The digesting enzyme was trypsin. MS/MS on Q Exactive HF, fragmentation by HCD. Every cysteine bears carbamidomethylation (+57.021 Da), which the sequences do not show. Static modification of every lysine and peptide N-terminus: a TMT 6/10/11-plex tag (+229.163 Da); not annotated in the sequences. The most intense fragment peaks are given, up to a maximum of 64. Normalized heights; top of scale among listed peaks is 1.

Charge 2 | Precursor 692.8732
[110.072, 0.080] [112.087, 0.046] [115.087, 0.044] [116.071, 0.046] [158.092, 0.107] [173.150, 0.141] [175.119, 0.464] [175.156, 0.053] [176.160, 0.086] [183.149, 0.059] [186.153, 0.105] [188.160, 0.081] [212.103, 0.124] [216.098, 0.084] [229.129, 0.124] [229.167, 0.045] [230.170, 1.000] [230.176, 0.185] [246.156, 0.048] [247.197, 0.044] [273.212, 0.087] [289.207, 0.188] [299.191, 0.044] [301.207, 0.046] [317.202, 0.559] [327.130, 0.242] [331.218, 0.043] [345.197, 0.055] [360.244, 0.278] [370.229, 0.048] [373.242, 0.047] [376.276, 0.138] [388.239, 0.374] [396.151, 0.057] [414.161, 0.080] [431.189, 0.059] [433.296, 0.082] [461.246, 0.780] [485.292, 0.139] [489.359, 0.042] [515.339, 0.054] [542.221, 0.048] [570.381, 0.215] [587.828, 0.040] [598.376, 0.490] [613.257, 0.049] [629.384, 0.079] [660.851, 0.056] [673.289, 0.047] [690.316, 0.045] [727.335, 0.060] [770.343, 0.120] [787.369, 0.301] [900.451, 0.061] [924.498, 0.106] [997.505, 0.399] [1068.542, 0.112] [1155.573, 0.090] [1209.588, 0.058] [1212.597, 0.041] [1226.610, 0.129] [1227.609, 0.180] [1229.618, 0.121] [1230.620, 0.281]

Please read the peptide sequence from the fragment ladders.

For precursor m/z 692.8732 and charge 2+: neutral mass 1383.732 Da.

y ions read from the C-terminal end; the starting point is water plus a proton (19.018):
y1 175.119: +156.101 = R
y2 246.156: +71.037 = A
y4 461.246: +215.090 = maybe N + T, or Q + S; order not shown
y6 690.316: +229.070 = maybe D + N; order not shown
y7 787.369: +97.053 = P
y8 900.451: +113.082 = L/I
y9 997.505: +97.054 = P
y10 1068.542: +71.037 = A
Going from the last y ion to the whole peptide (MH+): 316.20 = S with the terminal +229.16

b series, read from the N-terminus, beginning at a proton (1.007):
b1 317.202: +316.195 = S with the terminal +229.16
b2 388.239: +71.037 = A
b3 485.292: +97.053 = P
b4 598.376: +113.084 = L/I
b? 924.498: +326.122 = a mass that would fit Y + Y

These steps get as far as SAPLP{229.070}{215.090}AR, leaving the gaps open. Each L may be isoleucine.

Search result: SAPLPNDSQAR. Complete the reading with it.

229.070 Da is ND, whose residues add up to 229.070.
215.090 Da is SQ, whose residues add up to 215.091.
The peptide's calculated mass is 1383.731 Da.

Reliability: 0.99
Labelled peaks:
- whole tag, 230.17
- y4, 461.25
- b1, 317.20
- b4, 598.38
- y1, 175.12
- y9, 997.51
- b2, 388.24
- y7, 787.37
- a2, 360.24
- int PND, 327.13
- a4, 570.38
- a1, 289.21
- b3, 485.29
- y2-NH3, 229.13
- int PN, 212.10
- y7-NH3, 770.34
- y10, 1068.54
- y1-NH3, 158.09
- b7, 924.50
- int SQ, 216.10
- int PNDS, 414.16
- y8, 900.45
- int PNDSQA, 613.26
- b2-H2O, 370.23
- y2, 246.16
- int PNDSQ, 542.22
- y6-NH3, 673.29
- imm. R-NH3, 112.09
- y6, 690.32